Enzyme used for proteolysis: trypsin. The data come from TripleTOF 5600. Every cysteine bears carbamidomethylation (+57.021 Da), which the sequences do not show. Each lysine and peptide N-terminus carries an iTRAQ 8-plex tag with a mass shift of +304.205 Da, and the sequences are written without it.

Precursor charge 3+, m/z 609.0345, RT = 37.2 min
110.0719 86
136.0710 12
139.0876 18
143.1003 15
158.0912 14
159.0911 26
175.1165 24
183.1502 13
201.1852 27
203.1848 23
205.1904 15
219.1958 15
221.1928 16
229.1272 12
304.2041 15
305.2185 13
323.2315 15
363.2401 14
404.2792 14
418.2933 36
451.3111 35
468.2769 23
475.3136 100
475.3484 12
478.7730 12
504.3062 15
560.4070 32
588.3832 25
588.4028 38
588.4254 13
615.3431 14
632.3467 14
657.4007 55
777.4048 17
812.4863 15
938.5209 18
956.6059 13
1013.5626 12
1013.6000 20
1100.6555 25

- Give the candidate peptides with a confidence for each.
  IGIHSGSVLAGVVGVR, probability 0.99

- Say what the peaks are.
  175.1165 is y_1; 657.4007 is y_7; 1013.6000 is y_11; 418.2933 is b_1; 475.3136 is b_2; 588.4028 is b_3; 812.4863 is b_5; 478.7730 is b_7^2; 158.0912 is y_1-NH3; 938.5209 is b_7-H2O; 560.4070 is a_3; 110.0719 is H immonium

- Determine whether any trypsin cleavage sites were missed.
  None were missed.

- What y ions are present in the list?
  y1, y7 and y11.

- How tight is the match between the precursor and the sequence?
  Computed m/z 609.0369, giving -3.9 ppm error.